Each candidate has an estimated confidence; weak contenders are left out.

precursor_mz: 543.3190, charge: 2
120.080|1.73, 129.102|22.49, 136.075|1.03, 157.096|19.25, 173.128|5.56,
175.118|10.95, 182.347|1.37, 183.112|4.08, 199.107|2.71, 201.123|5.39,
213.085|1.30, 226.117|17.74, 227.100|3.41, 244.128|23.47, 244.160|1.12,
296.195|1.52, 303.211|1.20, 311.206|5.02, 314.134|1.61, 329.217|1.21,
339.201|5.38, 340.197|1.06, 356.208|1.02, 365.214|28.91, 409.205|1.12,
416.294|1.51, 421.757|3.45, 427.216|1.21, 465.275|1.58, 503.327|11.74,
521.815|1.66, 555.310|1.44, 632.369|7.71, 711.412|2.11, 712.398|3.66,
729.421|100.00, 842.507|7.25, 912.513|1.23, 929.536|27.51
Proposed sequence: [+43.0058]-ISLPESLKR 0.85
Chemical formula: C47H84N14O15; Matched intensity: 95%; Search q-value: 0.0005; From protein: Complement C3 (C3, P01024); Species: Homo sapiens; Observed mass: 1084.623 Da
Identified fragments:
- y1, 175.12
- y2, 303.21
- y3, 416.29
- y4, 503.33
- y5, 632.37
- y6, 729.42
- y6++, 365.21
- y7, 842.51
- y7++, 421.76
- y8, 929.54
- y8++, 465.28
- b1, 157.10
- b2, 244.13
- y6-H2O, 711.41
- y6-NH3, 712.40
- y6-H2O++, 356.21
- y8-NH3, 912.51
- b2-H2O, 226.12
- b3-H2O, 339.20
- a1, 129.10
- a3, 329.22
- SL-CO internal, 173.13
- SL-H2O internal, 183.11
- PE-CO internal, 199.11
- SL internal, 201.12
- PE internal, 227.10
- PES internal, 314.13
- SLPE internal, 427.22
- PESLK internal, 555.31

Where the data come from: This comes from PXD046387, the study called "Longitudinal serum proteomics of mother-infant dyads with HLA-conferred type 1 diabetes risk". The sample under study is from Homo sapiens. Sample conditions: material: serum; clinical group: HLA-conferred type 1 diabetes risk; time: time of delivery. The digest was prepared with trypsin. Fragmentation by HCD; spectra measured on Q Exactive HF.